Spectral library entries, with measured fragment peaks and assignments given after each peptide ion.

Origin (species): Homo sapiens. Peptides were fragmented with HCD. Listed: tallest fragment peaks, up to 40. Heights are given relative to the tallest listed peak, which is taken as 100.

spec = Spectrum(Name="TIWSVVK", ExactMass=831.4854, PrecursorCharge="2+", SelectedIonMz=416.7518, mz=[120.082, 123.118, 129.103, 130.066, 130.087, 142.124, 143.119, 144.082, 147.114, 157.134, 159.093, 162.092, 175.120, 187.111, 187.145, 202.109, 207.114, 209.093, 215.140, 216.124, 226.120, 228.172, 246.183, 256.110, 274.120, 294.182, 345.252, 355.178, 373.189, 395.231, 432.284, 444.262, 466.269, 472.258, 600.356, 601.348, 618.365, 731.451, 767.414, 768.414], intensity=[11.2, 4.1, 14.8, 2.0, 5.2, 5.6, 5.6, 2.1, 8.3, 1.9, 6.9, 3.3, 1.6, 2.4, 100.0, 5.4, 17.5, 2.5, 7.3, 16.7, 5.2, 3.2, 13.3, 8.0, 3.4, 2.4, 6.3, 24.1, 9.7, 1.7, 7.7, 4.9, 2.1, 3.3, 3.6, 2.0, 45.8, 1.6, 2.8, 3.6], annotation=["", "", "y1-H2O", "", "y1-NH3", "", "", "", "y1", "", "W immonium", "", "", "", "a2", "", "", "", "b2", "", "", "y2-H2O", "y2", "int(WS-H2O)", "int(WS)", "", "y3", "int(WSV-H2O)", "int(WSV)", "", "y4", "", "", "int(WSVV)", "y5-H2O", "", "y5", "y6", "", ""])
Estimated confidence: high, 99%

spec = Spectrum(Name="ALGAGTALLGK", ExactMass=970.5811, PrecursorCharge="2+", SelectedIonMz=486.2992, mz=[129.103, 130.087, 143.119, 147.113, 157.134, 171.113, 183.150, 185.129, 199.181, 204.135, 212.104, 227.177, 242.151, 256.203, 260.198, 284.199, 298.214, 317.220, 340.164, 343.199, 358.174, 387.216, 426.235, 430.304, 439.256, 443.262, 453.248, 471.258, 501.342, 502.235, 556.348, 566.333, 568.276, 584.344, 599.288, 659.412, 730.450, 761.427, 787.472, 874.512], intensity=[11.5, 9.2, 21.5, 17.3, 100.0, 7.5, 15.6, 40.7, 6.2, 16.0, 5.3, 9.8, 21.3, 25.2, 10.9, 8.7, 5.6, 19.8, 9.7, 7.7, 5.2, 12.4, 5.6, 10.0, 5.7, 5.7, 16.4, 10.3, 6.8, 6.1, 5.5, 7.0, 5.8, 5.2, 9.5, 24.6, 7.7, 6.9, 55.6, 7.0], annotation=["y1-H2O", "y1-NH3", "int(LG-CO)", "y1", "a2", "int(LG)", "", "b2", "int(LL-CO)", "y2", "", "int(LL)", "b3", "", "", "int(LLG)", "int(ALL)", "y3", "", "int(GTAL)", "", "", "", "y4", "", "a6", "b6-H2O", "b6", "y5", "", "", "", "", "", "", "y7", "y8", "", "y9", ""])
Estimated confidence: high, 99%